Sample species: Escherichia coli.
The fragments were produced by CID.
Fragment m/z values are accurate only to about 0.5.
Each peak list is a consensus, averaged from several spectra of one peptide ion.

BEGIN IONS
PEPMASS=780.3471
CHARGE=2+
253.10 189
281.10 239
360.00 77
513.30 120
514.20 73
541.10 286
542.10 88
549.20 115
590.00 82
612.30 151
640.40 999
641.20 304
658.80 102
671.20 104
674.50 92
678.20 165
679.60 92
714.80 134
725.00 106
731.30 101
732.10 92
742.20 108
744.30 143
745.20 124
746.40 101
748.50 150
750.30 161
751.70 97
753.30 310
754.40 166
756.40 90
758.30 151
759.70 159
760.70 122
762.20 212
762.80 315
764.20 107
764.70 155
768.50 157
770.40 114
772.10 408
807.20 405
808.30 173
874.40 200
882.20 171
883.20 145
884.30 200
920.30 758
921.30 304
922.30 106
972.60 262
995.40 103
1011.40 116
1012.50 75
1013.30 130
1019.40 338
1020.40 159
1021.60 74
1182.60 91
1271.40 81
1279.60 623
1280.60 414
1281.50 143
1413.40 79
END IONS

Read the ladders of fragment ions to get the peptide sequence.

At charge 2+, a precursor m/z of 780.3471 gives a neutral mass of 1558.680 Da.

Here is the y series, read from the C-terminus and starting from water plus a proton (19.018):
y ion 549.20: +530.18 = a stretch that the mass alone does not identify
y ion 678.20: +129.00 = E
y ion 807.20: +129.00 = E
y ion 920.30: +113.10 = L/I
y ion 1019.40: +99.10 = V
y ion 1182.60: +163.20 = Y
y ion 1279.60: +97.00 = P
MH+ minus the last y ion: 280.09 = a stretch that the mass alone does not identify

b ions in order from the N-terminus, measured from a proton (1.007):
b ion 281.10: +280.09 = a stretch that the mass alone does not identify
b ion 541.10: +260.00 = a gap that may be E + M, or F + L/I, or L/I + M(+15.99), or P + Y (this step gives no order)
b ion 753.30: +212.20 = a gap that may be D + P, or L/I + V (this step gives no order)
b ion 882.20: +128.90 = E
b ion 1011.40: +129.20 = E
b ion 1271.40: +260.00 = a gap that may be E + M, or F + L/I, or L/I + M(+15.99), or P + Y (this step gives no order)
b ion 1413.40: +142.00 = maybe A + A
Subtracting water and the last b ion from MH+: 128.28 = K/Q

Sequence with mass gaps: [280.09]PYVLEE[260.00][142.00](K/Q). L = Leu or Ile.

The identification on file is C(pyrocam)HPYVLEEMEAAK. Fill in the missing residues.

The gap of 280.09 is C(pyrocam)H, calculated 280.063.
The gap of 260.00 is ME, calculated 260.083.
The gap of 142.00 is AA, calculated 142.074.
Calculated mass 1558.680 Da; observed 1558.680 Da.

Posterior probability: 99%
Matched peaks:
- 253.10: a2
- 281.10: b2
- 360.00: b3-H2O
- 541.10: b4
- 542.10: b4 M+1
- 549.20: y5
- 612.30: a5
- 640.40: y11^2 or b5
- 678.20: y6
- 753.30: b6
- 754.40: b6 M+1
- 772.10: parent-NH3^2
- 807.20: y7
- 808.30: y7 M+1
- 882.20: b7
- 920.30: y8
- 921.30: y8 M+1
- 1011.40: b8
- 1012.50: b8 M+1
- 1019.40: y9
- 1020.40: y9 M+1
- 1182.60: y10
- 1271.40: b10
- 1279.60: y11
- 1280.60: y11 M+1
- 1413.40: b12